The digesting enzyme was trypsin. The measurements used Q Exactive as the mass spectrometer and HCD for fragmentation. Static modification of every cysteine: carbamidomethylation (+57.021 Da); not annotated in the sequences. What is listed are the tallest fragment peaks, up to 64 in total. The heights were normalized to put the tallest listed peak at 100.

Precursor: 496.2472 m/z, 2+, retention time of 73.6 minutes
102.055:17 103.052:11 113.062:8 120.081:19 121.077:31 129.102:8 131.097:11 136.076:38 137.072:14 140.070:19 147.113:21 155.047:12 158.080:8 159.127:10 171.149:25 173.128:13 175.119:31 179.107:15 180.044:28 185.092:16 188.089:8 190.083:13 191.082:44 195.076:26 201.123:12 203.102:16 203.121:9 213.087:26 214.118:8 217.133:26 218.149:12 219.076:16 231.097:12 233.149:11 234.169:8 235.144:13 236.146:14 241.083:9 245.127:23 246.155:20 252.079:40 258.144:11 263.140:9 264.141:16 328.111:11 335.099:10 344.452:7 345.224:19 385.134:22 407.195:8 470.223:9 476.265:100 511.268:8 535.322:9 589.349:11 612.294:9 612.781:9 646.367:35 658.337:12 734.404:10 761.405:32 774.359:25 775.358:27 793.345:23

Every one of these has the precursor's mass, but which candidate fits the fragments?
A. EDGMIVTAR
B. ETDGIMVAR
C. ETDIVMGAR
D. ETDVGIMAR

B. For the b and y ions, the match counts are 2 for A, 8 for B, 5 for C and 5 for D.

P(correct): 99%
Identified fragments:
102.06,a1
175.12,y1
203.10,a2
213.09,b2-H2O
231.10,b2
246.16,y2
328.11,b3-H2O
345.22,y3
385.13,b4-H2O
476.27,y4
589.35,y5
646.37,y6
761.41,y7